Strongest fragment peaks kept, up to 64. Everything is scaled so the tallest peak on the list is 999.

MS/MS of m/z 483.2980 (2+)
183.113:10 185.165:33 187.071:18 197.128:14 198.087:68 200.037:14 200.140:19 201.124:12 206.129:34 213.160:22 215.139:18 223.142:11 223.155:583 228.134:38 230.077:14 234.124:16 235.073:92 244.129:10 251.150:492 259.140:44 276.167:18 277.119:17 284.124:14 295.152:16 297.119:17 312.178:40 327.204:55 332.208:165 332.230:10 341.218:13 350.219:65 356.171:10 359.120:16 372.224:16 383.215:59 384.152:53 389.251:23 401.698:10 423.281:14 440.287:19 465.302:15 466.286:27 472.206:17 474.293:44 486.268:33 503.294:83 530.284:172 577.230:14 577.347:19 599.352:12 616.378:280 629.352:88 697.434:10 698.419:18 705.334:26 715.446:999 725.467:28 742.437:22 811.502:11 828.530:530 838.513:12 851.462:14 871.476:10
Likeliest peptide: HLVINLTR
Confidence: 0.99
Modifications: none; Calculated mass: 964.5818 Da; Matched intensity: 78%; Backbone bonds with an ion: 6 of 7; Organism: Chlorobaculum tepidum; Neutral mass: 964.581 Da; Residues the ladder does not order: T7-R8
Peak assignments: {"185.165": "internal LV-CO", "197.128": "internal LT-H2O", "200.140": "internal IN-CO", "213.160": "internal LV", "215.139": "internal LT", "223.155": "a2+", "228.134": "internal IN", "251.150": "b2+", "259.140": "y2-NH3+", "276.167": "y2+", "327.204": "internal VIN", "332.208": "b3-H2O+", "341.218": "internal INL", "350.219": "b3+", "372.224": "y3-NH3+", "389.251": "y3+", "440.287": "internal LVIN", "474.293": "precursor-H2O++", "486.268": "y4-NH3+", "503.294": "y4+", "577.347": "b5+", "599.352": "y5-NH3+", "616.378": "y5+", "697.434": "y6-H2O+", "698.419": "y6-NH3+", "715.446": "y6+", "811.502": "y7-NH3+", "828.530": "y7+"}

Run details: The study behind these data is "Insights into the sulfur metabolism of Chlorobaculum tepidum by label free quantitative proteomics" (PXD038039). Origin (species): Chlorobaculum tepidum TLS. The digestion used trypsin. Fragmentation | HCD.